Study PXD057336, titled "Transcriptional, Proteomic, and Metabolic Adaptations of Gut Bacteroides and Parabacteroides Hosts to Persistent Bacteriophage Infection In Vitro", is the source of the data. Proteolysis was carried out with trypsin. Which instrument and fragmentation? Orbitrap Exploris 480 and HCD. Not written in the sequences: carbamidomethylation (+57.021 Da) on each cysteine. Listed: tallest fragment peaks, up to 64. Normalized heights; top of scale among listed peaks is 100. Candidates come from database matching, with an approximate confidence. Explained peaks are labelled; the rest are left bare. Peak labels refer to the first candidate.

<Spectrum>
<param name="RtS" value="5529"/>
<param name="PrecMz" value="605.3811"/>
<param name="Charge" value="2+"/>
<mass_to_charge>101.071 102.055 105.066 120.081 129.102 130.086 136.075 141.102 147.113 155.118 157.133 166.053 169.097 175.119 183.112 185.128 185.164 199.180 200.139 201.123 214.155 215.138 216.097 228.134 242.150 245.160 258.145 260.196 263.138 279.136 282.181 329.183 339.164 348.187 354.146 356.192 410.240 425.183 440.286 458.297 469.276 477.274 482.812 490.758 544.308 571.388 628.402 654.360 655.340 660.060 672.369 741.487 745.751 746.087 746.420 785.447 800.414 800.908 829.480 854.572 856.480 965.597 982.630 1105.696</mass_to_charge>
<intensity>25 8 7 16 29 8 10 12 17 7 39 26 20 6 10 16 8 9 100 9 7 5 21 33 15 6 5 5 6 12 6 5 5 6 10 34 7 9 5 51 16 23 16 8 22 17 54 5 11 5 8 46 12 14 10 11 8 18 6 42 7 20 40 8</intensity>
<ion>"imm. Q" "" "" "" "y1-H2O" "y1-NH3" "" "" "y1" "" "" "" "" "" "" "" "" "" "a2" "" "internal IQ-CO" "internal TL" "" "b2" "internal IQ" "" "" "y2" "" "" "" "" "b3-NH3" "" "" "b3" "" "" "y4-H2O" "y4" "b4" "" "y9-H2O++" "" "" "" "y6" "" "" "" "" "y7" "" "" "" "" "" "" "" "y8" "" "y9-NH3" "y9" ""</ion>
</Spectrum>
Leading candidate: NIQLIGLPTLK (secure)
PTMs: none
Calculated monoisotopic mass: 1208.7493 Da
Bonds covered: 7 of 10
From protein: tRNA (Adenosine(37)-N6)-threonylcarbamoyltransferase complex dimerization subunit type 1 TsaB (tsaB, A0AAQ0LL69)
Residues: 88-98
Taxon: Bacteroides intestinalis
Observed mass: 1208.748 Da